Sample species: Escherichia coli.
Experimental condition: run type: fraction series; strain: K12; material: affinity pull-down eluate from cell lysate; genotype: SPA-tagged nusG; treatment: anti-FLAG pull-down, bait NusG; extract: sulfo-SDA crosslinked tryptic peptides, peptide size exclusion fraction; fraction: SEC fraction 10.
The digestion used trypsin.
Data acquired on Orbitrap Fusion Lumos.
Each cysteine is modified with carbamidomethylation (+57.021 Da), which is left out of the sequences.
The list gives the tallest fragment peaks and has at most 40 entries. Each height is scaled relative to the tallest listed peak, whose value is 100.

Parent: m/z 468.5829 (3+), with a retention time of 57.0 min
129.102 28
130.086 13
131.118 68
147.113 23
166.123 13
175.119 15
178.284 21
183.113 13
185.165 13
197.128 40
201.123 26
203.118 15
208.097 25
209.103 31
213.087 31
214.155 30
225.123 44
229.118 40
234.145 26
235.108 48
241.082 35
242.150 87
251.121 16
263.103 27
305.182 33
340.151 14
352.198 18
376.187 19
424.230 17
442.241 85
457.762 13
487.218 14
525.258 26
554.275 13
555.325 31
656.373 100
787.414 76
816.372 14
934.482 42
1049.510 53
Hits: {"LQIDFMTIHASK": "99%"}
Calculated mass: 1402.7279 Da
Share of listed intensity explained: 71%
From protein: DNA helicase IV (helD, P15038)
Observed mass: 1402.727 Da
Residues the ladder does not order: L1-Q2
Peak identities: 129.10: y1-H2O, 130.09: y1-NH3, 147.11: y1, 201.12: int ID-CO, 209.10: int HA, 214.16: a2, 225.12: b2-NH3, 229.12: int ID, 234.15: y2, 235.11: int DF-CO, 242.15: b2, 263.10: int DF, 305.18: y3, 352.20: int TIH, 376.19: int IDF, 424.23: y4-H2O, 442.24: y4, 525.26: y9(2+), 555.33: y5, 656.37: y6, 787.41: y7, 934.48: y8, 1049.51: y9